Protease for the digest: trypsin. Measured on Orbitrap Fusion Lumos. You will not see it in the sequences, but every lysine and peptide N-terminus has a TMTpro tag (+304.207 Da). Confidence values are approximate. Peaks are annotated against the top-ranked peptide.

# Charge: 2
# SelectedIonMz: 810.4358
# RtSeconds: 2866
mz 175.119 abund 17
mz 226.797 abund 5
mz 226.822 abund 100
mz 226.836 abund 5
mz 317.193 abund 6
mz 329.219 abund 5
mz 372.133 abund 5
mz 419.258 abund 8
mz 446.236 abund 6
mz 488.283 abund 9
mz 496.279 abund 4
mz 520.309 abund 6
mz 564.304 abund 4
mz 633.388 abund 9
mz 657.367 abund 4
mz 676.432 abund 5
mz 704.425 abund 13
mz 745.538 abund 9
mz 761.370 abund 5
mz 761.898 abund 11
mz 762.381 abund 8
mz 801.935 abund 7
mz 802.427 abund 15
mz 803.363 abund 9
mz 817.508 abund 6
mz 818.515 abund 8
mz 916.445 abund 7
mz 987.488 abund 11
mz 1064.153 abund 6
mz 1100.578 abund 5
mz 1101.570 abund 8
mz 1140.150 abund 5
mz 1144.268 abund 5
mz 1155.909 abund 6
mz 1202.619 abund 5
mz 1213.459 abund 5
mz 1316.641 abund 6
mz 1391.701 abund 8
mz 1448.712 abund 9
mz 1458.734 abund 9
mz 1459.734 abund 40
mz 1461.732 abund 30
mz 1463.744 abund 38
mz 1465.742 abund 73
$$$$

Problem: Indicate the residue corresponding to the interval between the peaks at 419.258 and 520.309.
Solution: Observed difference: 101.051. Matching residue: threonine (T). Residue mass: 101.048.

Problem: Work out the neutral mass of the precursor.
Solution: 1618.857 Da, found by subtracting 1.00728 from the m/z and multiplying the difference by 2.

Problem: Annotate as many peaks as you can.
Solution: 175.12 = y(1); 704.43 = b(4); 987.49 = y(10); 633.39 = b(3); 803.36 = y(8); 419.26 = b(1); 916.45 = y(9); 520.31 = b(2); 817.51 = b(5); 446.24 = y(4); 317.19 = y(3); 1100.58 = y(11); 676.43 = a(4)

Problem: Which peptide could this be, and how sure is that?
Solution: NTLAIGGNEEAAR (confidence 99%)

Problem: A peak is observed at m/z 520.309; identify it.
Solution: At m/z 520.309 the ion is b(2), which denotes the first 2 residues (NT), charge 1+.